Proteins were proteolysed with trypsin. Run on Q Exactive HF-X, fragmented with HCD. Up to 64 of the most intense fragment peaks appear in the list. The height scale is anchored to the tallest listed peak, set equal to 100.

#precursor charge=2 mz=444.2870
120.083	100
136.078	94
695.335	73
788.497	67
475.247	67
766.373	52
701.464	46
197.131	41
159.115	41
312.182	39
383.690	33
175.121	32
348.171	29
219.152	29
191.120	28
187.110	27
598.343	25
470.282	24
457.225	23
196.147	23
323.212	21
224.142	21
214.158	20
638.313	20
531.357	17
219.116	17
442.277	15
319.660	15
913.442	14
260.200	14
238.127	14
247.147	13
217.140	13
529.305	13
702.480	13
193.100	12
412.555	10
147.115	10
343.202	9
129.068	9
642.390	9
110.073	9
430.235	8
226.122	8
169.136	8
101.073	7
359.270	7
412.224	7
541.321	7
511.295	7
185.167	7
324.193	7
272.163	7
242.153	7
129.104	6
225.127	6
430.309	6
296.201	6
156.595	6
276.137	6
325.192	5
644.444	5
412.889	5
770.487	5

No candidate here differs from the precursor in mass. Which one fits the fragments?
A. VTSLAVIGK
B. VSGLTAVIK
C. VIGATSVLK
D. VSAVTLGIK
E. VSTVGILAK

Which one? B, VSGLTAVIK.

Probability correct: 0.99
Ions assigned: 129.10 y1-H2O, 147.12 y1, 159.12 a2, 187.11 b2, 226.12 b3-H2O, 260.20 y2, 272.16 int(GLT), 343.20 int(GLTA), 359.27 y3, 430.31 y4, 511.30 b6-H2O, 529.31 b6, 531.36 y5, 644.44 y6, 701.46 y7, 770.49 y8-H2O, 788.50 y8